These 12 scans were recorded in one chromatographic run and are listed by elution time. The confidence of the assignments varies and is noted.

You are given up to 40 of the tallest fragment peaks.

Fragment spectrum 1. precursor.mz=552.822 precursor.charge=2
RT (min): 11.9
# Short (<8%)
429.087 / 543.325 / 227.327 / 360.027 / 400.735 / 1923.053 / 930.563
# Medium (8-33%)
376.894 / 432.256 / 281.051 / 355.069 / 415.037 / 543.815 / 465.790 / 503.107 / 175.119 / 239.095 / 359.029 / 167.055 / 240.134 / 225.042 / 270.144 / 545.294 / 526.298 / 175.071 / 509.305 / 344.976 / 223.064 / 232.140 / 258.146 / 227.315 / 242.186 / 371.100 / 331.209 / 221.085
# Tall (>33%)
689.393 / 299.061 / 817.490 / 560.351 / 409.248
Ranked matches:
#1 SSIKEKTVGR, 99%
Chemical formula: C46H85N15O16
Bond coverage: 9 of 9
Fragment matches:
689.393: y6
817.490: y7
560.351: y5
409.248: y7^2+
432.256: y4
543.815: prec-18^2+
465.790: y8^2+
175.119: y1
240.134: internal-KE-18
270.144: b3-18
545.294: b5
175.071: b2
509.305: y9^2+
232.140: y2
258.146: internal-KE
242.186: internal-IK
331.209: y3
543.325: y5-17
400.735: y7-17^2+

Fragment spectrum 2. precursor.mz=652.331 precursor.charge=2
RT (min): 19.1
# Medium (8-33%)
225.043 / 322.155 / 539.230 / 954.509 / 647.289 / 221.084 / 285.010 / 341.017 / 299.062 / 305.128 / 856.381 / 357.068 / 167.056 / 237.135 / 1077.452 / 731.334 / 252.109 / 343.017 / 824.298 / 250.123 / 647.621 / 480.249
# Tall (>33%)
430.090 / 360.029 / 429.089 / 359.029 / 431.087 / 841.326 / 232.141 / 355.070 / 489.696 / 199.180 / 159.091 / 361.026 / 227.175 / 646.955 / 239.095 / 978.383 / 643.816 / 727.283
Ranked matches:
#1 WYSMKKTTMK, 60%
#2 something else, 40%
Fragment matches:
159.091: W immonium
643.816: prec-17^2+
322.155: a2
954.509: y8
480.249: y4
Likely co-fragmented peptide: LIVHNGYC(+57.02)DGR/2 at m/z 652.31, with b2 227.175, y2 232.141, y6 727.283, y7 841.326, y8 978.383, y9 1077.452

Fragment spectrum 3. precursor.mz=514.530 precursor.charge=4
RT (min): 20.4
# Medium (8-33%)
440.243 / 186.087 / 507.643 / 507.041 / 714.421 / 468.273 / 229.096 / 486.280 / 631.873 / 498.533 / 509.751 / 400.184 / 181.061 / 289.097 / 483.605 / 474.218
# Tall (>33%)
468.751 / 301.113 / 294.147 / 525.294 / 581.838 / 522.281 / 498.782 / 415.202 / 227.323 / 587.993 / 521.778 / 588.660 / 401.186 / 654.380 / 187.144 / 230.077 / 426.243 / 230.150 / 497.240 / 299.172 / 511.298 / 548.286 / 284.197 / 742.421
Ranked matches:
#1 GGIVRTGTHGLLVKQEDM(+15.99)K, 90%
Chemical formula: C87H151N27O28S
Bond coverage: 6 of 18
Fragment matches:
468.751: b10^2+
294.147: y2
525.294: b11^2+
581.838: b12^2+
587.993: b17^3+
230.150: y2-64
284.197: internal-GLL
742.421: b8
440.243: b9^2+
714.421: a8
498.533: prec-64^4+
474.218: y4-64

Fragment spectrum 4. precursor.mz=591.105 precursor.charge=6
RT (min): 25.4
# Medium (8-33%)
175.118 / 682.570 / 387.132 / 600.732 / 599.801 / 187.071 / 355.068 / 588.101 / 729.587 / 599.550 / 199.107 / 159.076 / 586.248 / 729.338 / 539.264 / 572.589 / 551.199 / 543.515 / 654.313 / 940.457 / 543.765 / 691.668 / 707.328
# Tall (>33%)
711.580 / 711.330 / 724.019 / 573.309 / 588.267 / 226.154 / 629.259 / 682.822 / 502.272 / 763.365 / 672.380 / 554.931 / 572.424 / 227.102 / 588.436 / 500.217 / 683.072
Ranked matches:
#1 LPEC(+57.02)EADDGC(+57.02)PKPPEIAHGYVEHSVRYQC(+57.02)K, 90%
Chemical formula: C151H229N43O50S3
Bond coverage: 8 of 29
Fragment matches:
724.019: y18^3+
588.267: prec-17^6+
629.259: b5
763.365: y12^2+
554.931: y13^3+
588.436: prec-17^6+ isotope
500.217: b4
387.132: internal-PEC(+57.02)
588.101: prec-18^6+
539.264: y8^2+
940.457: y7
691.668: y17^3+

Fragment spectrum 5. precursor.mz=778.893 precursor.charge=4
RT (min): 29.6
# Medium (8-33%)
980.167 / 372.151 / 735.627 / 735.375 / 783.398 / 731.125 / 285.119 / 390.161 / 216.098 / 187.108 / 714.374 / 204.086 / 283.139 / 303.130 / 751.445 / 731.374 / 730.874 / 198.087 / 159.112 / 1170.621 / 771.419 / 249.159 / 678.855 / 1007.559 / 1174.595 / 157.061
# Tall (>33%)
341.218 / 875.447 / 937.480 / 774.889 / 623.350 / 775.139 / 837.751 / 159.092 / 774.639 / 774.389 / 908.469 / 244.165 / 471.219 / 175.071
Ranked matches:
#1 SSQSVLYSSNNKNYLAWYQQKPGQPPK, 99%
Chemical formula: C140H210N38O43
Bond coverage: 14 of 26
Fragment matches:
341.218: y3
875.447: y22^3+
937.480: y24^3+
774.889: prec-17^4+ isotope
623.350: y6
775.139: prec-17^4+ 2nd isotope
837.751: y21^3+
159.092: W immonium
774.639: prec-17^4+
774.389: prec-18^4+
908.469: y23^3+
244.165: y2
471.219: b5-18
175.071: b2
980.167: y25^3+
372.151: b4-18
735.627: y25^4+ isotope
735.375: y25^4+
783.398: y20^3+
285.119: b3-18
390.161: b4
216.098: internal-SQ
187.108: internal-SV
714.374: y12^2+
283.139: internal-PGQ
303.130: b3
751.445: y7
198.087: internal-SQ-18
159.112: internal-SV-28
1170.621: y10
678.855: y11^2+
1007.559: y9
1174.595: y20^2+
157.061: b2-18

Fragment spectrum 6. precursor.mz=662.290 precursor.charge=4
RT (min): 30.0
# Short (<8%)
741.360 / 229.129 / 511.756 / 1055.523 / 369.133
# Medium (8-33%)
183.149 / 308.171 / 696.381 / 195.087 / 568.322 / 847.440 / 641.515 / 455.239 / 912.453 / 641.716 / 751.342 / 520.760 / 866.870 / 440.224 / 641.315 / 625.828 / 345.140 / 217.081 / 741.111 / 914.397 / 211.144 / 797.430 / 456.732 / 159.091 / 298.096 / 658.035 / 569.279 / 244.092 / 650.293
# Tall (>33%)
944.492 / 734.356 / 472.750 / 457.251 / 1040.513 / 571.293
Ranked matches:
#1 C(+57.02)HAANPNGRYYWGGQYTWDMAK, 60%
#2 something else, 40%
Fragment matches:
751.342: y6
866.870: b15^2+
914.397: y7
159.091: W immonium
298.096: b2
658.035: prec-17^4+
650.293: y5
369.133: b3
Likely co-fragmented peptide: GHLFLQTDQPIYNPGQR/3 at m/z 662.01, with b2 195.087, b3 308.171, b4 455.239, y4 457.251, b5 568.322, y5 571.293, b6 696.381, y6 734.356, b7 797.430, y7 847.440, b8 912.453, y8 944.492, b9 1040.513

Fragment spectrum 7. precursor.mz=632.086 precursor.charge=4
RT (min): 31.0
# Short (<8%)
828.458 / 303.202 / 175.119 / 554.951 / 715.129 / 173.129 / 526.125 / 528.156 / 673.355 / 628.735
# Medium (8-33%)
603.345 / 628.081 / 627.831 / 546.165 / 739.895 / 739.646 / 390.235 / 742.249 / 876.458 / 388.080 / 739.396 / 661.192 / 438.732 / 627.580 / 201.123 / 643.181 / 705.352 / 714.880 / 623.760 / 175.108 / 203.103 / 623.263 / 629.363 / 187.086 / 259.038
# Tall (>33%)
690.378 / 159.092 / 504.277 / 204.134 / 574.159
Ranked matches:
#1 QEDMKGHFSISIPVKSDIAPVAR, 60%
#2 something else, 40%
Fragment matches:
628.081: prec-17^4+ isotope
627.831: prec-17^4+
627.580: prec-18^4+
828.458: y8
175.119: y1

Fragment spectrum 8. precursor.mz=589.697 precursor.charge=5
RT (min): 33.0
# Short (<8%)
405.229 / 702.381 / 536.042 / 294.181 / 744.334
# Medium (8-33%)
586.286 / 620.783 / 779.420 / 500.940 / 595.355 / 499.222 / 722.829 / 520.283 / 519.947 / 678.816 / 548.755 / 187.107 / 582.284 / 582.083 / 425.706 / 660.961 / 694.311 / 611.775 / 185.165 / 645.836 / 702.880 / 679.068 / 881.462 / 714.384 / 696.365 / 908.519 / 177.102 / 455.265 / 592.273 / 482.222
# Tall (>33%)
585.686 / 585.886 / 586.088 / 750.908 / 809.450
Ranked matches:
#1 KPDVSHGEM(+15.99)VSGFGPIYNYKDTIVFK, 90%
Chemical formula: C135H202N32O40S
Bond coverage: 10 of 25
Fragment matches:
586.088: prec-18^5+
750.908: y12^2+
586.286: prec-17^5+
620.783: b12^2+
779.420: y13^2+
500.940: y12^3+
499.222: b9^2+
722.829: b14^2+
520.283: y13^3+ isotope
519.947: y13^3+
548.755: b10^2+
187.107: internal-VS
425.706: b8^2+
694.311: b13^2+
611.775: b12-18^2+
645.836: y10^2+
702.880: y11^2+ isotope
881.462: y15^2+
592.273: b11^2+
482.222: b14^3+
702.381: y11^2+
294.181: y2

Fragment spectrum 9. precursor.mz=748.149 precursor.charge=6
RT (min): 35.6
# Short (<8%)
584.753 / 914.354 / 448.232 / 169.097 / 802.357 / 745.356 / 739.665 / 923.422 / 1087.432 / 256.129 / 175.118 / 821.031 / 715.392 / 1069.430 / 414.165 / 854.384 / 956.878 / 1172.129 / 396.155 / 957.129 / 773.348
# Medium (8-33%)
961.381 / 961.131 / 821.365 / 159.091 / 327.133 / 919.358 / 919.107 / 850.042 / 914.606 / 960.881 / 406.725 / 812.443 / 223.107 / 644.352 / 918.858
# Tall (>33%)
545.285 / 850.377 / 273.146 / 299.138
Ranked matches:
#1 YYSYYC(+57.02)DEHFETPSGSYWDHIHC(+57.02)TQDGWSPAVPC(+57.02)LR, 60%
#2 something else, 40%
Fragment matches:
545.285: y4
273.146: y4^2+
299.138: a2
159.091: W immonium
327.133: b2
406.725: y7^2+
812.443: y7
644.352: y5
448.232: y3
169.097: internal-PA
256.129: internal-SPA
175.118: y1
715.392: y6
414.165: b3
396.155: b3-18

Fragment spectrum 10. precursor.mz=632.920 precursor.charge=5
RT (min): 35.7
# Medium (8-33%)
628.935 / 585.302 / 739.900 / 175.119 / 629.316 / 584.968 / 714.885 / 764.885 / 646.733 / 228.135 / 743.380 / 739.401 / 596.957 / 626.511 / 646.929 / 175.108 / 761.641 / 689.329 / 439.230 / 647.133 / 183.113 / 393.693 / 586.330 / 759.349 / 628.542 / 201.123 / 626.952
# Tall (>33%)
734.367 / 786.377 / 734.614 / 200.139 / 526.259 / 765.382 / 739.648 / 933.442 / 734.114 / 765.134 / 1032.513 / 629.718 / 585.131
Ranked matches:
#1 NINQIKAYISMHSYSQHIVFPYSYTR, 90%
Chemical formula: C145H214N38O40S
Bond coverage: 8 of 25
Fragment matches:
786.377: y6
200.139: a2
526.259: y4
933.442: y7
1032.513: y8
175.119: y1
629.316: prec-18^5+
228.135: b2
743.380: b19^3+
689.329: y5
439.230: y3
393.693: y6^2+

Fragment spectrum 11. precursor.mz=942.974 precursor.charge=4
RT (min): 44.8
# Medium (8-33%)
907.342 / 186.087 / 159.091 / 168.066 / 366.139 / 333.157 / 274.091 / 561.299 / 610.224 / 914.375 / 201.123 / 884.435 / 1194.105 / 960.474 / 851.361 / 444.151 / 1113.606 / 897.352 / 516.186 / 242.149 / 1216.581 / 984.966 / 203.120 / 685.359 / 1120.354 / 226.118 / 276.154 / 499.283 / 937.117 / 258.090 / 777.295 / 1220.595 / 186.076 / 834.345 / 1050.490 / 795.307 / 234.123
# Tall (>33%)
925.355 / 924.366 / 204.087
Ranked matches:
#1 SLGFC(+57.02)DTTNKGLFQVVSGGMVLQLQQGDQVWVEK, 90%
Chemical formula: C166H262N44O52S2
Bond coverage: 9 of 33
Fragment matches:
159.091: W immonium
561.299: y4
201.123: b2
884.435: b16^2+
960.474: y8
1216.581: y10
984.966: b19^2+
276.154: y2
1220.595: b23^2+
1050.490: b20^2+

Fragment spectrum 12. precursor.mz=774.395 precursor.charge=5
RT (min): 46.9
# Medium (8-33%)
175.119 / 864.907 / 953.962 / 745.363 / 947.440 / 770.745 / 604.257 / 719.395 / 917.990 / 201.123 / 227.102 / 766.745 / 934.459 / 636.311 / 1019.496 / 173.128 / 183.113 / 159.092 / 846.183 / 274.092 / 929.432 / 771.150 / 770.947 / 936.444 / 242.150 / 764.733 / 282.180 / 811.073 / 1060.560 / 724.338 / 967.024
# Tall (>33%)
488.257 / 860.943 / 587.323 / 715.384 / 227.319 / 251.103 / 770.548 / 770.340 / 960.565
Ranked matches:
#1 LVKVQLSNDFDEYIMAIEQTIKSGSDEVQVGQQR, 60%
#2 something else, 40%
Fragment matches:
488.257: y4
587.323: y5
715.384: y6
175.119: y1
636.311: y12-18^2+
936.444: y17-17^2+

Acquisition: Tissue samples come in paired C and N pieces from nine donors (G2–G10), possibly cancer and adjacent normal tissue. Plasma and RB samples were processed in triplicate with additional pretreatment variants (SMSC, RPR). Recorded for this sample: material: plasma. Cleaved with trypsin. Fragmented using HCD.